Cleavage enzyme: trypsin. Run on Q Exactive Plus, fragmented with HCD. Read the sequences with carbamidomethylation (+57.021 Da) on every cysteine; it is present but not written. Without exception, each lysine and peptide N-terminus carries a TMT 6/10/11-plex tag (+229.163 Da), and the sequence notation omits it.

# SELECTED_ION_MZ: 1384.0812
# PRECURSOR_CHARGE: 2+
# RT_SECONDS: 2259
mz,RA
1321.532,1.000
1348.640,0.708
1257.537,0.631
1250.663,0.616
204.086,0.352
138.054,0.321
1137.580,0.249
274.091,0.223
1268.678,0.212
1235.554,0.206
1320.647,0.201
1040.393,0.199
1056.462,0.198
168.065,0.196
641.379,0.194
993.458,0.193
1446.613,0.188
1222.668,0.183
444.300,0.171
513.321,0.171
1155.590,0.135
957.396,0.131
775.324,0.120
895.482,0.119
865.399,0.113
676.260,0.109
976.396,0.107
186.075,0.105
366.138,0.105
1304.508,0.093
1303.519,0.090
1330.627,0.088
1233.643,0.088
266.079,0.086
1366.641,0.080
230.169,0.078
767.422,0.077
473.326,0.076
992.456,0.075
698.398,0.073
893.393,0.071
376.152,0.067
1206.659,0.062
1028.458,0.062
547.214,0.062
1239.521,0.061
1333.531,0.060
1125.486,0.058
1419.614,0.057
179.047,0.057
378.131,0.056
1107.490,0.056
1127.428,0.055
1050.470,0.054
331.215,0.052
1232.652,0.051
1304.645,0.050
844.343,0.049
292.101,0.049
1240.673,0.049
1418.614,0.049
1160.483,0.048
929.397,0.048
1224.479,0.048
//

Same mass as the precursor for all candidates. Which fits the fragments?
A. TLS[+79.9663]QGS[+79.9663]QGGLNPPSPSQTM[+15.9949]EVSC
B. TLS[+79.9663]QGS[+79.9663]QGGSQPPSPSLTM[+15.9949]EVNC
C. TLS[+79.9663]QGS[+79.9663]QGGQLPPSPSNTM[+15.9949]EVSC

Choose C, TLS[+79.9663]QGS[+79.9663]QGGQLPPSPSNTM[+15.9949]EVSC. Ion matches (b and y): 4 for A, 3 for B and 10 for C.

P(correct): 0.99
Ion assignments: 1321.532 = y12 | 1348.640 = b11-H3PO4 | 1257.537 = y12-CH4SO | 1235.554 = b10-H3PO4 | 1040.393 = y9 | 641.379 = b4-H3PO4 | 993.458 = b7-H3PO4 | 1446.613 = b11 | 444.300 = b2 | 513.321 = b3-H3PO4 | 865.399 = b6-H3PO4 | 676.260 = internal-PSNTM[+15.9949]E | 976.396 = y9-CH4SO | 1304.508 = y12-NH3 | 1303.519 = y12-H2O | 266.079 = y2 | 230.169 = intact tag | 698.398 = b5-H3PO4 | 376.152 = internal-M[+15.9949]EV | 547.214 = internal-PSNTM[+15.9949] | 1333.531 = b10 | 1419.614 = a11 iso1 | 179.047 = y1 | 378.131 = internal-TM[+15.9949]E | 1107.490 = b9-H3PO4 | 1127.428 = y10 | 1050.470 = b8-H3PO4 | 331.215 = b1 | 1418.614 = a11 | 1160.483 = y11-CH4SO | 1224.479 = y11